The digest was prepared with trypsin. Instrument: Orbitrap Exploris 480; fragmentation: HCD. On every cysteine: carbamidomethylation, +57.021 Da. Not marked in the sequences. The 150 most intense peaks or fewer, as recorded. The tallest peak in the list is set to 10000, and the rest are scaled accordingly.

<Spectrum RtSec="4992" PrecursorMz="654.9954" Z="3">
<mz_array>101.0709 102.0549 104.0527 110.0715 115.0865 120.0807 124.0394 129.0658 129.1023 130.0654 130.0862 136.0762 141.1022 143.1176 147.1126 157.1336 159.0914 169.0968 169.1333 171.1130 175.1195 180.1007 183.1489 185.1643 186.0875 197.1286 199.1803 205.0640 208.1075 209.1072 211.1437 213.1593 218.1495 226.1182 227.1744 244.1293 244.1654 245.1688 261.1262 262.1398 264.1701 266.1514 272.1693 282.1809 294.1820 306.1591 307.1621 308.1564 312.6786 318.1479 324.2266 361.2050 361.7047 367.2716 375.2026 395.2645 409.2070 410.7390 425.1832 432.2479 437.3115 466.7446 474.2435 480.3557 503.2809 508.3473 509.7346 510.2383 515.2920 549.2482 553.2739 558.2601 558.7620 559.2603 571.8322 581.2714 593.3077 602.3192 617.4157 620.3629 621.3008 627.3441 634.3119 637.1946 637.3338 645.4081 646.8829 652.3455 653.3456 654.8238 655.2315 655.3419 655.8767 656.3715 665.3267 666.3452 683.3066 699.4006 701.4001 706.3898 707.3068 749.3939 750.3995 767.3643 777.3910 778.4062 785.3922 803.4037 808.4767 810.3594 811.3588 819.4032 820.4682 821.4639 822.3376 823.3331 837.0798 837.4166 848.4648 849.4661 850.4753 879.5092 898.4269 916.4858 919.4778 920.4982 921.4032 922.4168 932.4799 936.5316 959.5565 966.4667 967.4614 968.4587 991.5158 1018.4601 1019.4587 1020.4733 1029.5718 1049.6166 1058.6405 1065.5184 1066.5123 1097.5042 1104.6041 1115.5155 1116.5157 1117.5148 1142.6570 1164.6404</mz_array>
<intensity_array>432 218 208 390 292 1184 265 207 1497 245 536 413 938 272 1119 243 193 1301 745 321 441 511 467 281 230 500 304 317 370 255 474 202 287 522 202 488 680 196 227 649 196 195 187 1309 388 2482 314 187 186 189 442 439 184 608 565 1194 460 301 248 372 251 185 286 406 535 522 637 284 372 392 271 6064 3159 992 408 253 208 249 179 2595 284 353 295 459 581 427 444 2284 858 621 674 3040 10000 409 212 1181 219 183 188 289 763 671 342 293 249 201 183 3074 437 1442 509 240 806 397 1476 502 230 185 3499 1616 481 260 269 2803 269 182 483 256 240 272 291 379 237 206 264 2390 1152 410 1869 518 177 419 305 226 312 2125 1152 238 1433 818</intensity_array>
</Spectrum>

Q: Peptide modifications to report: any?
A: Modifications to report: none.

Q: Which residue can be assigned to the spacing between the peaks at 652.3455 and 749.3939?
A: A residue mass of 97.0528, that of proline (P), matches the observed gap of 97.0484.

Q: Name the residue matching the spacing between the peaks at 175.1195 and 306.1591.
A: Gap 131.0396: methionine (M), residue mass 131.0405.

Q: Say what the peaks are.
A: 101.0709 -> imm Q, 104.0527 -> imm M, 120.0807 -> imm F, 136.0762 -> imm Y, 175.1195 -> y_1, 211.1437 -> b_2-17, 294.1820 -> internal PVP, 306.1591 -> y_2, 307.1621 -> y_2 isotope, 375.2026 -> b_7(2+), 409.2070 -> internal PPVD, 425.1832 -> internal GGYF, 509.7346 -> y_9(2+), 510.2383 -> y_9(2+) isotope, 549.2482 -> y_4, 558.2601 -> y_10(2+), 558.7620 -> y_10(2+) isotope, 559.2603 -> y_10(2+) 2nd isotope, 652.3455 -> b_6, 653.3456 -> b_6 isotope, 707.3068 -> y_6, 749.3939 -> b_7, 750.3995 -> b_7 isotope, 820.4682 -> a_8, 822.3376 -> y_7, 848.4648 -> b_8, 849.4661 -> b_8 isotope, 850.4753 -> b_8 2nd isotope, 921.4032 -> y_8, 1018.4601 -> y_9, 1019.4587 -> y_9 isotope, 1097.5042 -> y_10-18, 1115.5155 -> y_10, 1116.5157 -> y_10 isotope, 1117.5148 -> y_10 2nd isotope

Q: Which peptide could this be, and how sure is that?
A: VKGGYFPVPPVDSAQDMR
Reliability: very strong, 99%
Also possible: none
Probably co-isolated: APLLLHYAGLDK/2 at m/z 655.88, with 147.1126 -> y_1, 169.0968 -> b_2, 262.1398 -> y_2, 282.1809 -> b_3, 395.2645 -> b_4, 432.2479 -> y_4, 503.2809 -> y_5, 508.3473 -> b_5, 645.4081 -> b_6, 666.3452 -> y_6, 803.4037 -> y_7, 879.5092 -> b_8, 916.4858 -> y_8, 936.5316 -> b_9, 1029.5718 -> y_9, 1049.6166 -> b_10, 1142.6570 -> y_10, 1164.6404 -> b_11